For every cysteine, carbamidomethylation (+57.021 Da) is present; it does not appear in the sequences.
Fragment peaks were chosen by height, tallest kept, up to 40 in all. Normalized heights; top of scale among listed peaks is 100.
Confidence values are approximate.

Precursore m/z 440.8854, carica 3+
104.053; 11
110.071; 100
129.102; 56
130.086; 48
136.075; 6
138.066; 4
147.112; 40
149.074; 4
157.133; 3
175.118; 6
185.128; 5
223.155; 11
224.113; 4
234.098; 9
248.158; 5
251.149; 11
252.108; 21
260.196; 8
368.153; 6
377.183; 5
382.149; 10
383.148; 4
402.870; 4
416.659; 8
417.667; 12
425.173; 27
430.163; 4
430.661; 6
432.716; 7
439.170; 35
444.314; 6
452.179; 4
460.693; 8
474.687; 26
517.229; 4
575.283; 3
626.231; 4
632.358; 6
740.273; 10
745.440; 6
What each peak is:
104.053: imm(M)
110.071: imm(H)
129.102: y1-H2O
130.086: y1-NH3
147.112: y1
157.133: internal-AL-CO
185.128: internal-AL
224.113: a3
234.098: b3-H2O
252.108: b3
260.196: y2
383.148: b4
402.870: y10^3
430.163: b8-H2O^2
430.661: b8-NH3^2
439.170: b8^2
444.314: y4
474.687: b9^2
740.273: b7
Putative peptide: GGHMQNDHALLK
P(correct): 0.99
Mods: none
Calculated mass: 1319.6405 Da
Mass error: -4.6 ppm
Intensity explained: 72%
Bonds covered: 8 of 11
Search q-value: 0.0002
From protein: Succinate dehydrogenase/fumarate reductase, flavoprotein subunit (sdhA or nadB, A0A0K2G833)
Order not fixed by the main ion series: Q5-D7

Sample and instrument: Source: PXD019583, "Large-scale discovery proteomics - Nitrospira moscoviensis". In terms of species, the sample is from Nitrospira moscoviensis. Peptides were generated by digestion with trypsin. Note that the instrument was Q Exactive.